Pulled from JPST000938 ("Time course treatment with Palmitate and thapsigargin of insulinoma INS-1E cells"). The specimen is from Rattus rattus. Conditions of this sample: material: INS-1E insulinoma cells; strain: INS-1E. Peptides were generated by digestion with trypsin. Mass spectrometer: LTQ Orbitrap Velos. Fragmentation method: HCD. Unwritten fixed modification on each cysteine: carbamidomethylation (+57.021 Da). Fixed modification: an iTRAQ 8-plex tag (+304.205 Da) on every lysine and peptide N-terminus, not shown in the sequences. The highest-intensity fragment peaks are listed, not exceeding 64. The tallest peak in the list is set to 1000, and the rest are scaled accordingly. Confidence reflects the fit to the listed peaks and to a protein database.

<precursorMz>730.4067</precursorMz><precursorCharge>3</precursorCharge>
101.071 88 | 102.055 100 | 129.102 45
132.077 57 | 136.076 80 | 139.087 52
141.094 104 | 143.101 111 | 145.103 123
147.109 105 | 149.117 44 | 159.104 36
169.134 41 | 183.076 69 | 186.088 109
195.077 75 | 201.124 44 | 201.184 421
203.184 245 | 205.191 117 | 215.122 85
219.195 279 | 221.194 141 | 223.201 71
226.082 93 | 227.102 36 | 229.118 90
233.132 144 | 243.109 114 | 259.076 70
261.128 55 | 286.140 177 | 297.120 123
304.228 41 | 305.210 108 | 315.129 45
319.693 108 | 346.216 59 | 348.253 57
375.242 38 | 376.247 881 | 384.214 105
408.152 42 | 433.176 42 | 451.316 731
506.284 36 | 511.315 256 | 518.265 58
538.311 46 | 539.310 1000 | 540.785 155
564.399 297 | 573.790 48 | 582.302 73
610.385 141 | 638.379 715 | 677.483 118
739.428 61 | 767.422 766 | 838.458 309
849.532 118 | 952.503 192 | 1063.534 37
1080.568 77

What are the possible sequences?
AYVEANQM(+15.99)LGDLIK (secure, 99%)

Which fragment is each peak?
- y1, 451.316
- y2, 564.399
- y3, 677.483
- y5, 849.532
- b1, 376.247
- b2, 539.310
- b3, 638.379
- b4, 767.422
- b5, 838.458
- b6, 952.503
- b7, 1080.568
- b7-NH3, 1063.534
- a1, 348.253
- a2, 511.315
- a3, 610.385
- a4, 739.428
- int. AN, 186.088
- int. VE-CO, 201.124
- int. VE, 229.118
- int. M(+15.99)L-CO, 233.132
- int. NQ, 243.109
- int. M(+15.99)L, 261.128
- int. LGD, 286.140
- int. EAN-H2O, 297.120
- int. EAN, 315.129
- int. M(+15.99)LGD, 433.176
- immonium Q, 101.071
- immonium E, 102.055
- immonium Y, 136.076
- tag ion, 305.210